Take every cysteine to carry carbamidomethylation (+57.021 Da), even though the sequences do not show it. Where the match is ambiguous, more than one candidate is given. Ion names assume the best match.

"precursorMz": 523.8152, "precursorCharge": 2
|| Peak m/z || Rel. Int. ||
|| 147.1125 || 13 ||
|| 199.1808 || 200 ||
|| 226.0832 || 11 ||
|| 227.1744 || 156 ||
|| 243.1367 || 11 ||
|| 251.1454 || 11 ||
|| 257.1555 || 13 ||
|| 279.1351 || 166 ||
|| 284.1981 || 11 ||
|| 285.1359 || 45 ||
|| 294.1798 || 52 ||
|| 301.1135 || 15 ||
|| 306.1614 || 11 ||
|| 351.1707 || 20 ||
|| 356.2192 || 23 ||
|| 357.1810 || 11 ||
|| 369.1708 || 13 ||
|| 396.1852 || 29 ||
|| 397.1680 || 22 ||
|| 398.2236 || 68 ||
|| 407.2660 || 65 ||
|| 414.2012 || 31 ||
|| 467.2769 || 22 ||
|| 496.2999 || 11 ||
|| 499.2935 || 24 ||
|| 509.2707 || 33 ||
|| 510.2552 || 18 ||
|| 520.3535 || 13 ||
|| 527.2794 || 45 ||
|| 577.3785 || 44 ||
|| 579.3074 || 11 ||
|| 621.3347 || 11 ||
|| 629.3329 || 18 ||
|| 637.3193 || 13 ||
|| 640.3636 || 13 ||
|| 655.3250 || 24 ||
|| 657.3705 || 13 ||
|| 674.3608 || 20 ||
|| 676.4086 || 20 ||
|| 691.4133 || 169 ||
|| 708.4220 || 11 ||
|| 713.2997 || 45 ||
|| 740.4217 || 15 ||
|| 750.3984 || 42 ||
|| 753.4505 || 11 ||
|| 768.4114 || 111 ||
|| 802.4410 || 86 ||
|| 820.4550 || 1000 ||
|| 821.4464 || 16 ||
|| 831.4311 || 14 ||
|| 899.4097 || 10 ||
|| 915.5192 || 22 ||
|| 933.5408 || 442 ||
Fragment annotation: y1+ = 147.1125, a2+ = 199.1808, b2+ = 227.1744, int. GLL = 284.1981, y2+ = 294.1798, int. ENG = 301.1135, b3+ = 356.2192, y3+ = 407.2660, int. LENG = 414.2012, y8++ = 467.2769, b5-H2O+ = 509.2707, b5-NH3+ = 510.2552, y4+ = 520.3535, b5+ = 527.2794, y5+ = 577.3785, b6+ = 640.3636, y6+ = 691.4133, b7+ = 753.4505, y7-H2O+ = 802.4410, y7+ = 820.4550, y8-H2O+ = 915.5192, y8+ = 933.5408
Likeliest peptide: ILENGLLFK
Confidence: 99%
Alternatives: nothing close
Error: -1.3 ppm
Matched intensity: 74%
Bond coverage: 8 of 8
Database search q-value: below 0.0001
Stretches of unproven order: none

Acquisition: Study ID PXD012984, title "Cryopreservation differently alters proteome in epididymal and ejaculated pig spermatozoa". The biological material was derived from Sus scrofa domesticus. The sample was digested using trypsin. Instrument used: TripleTOF 5600.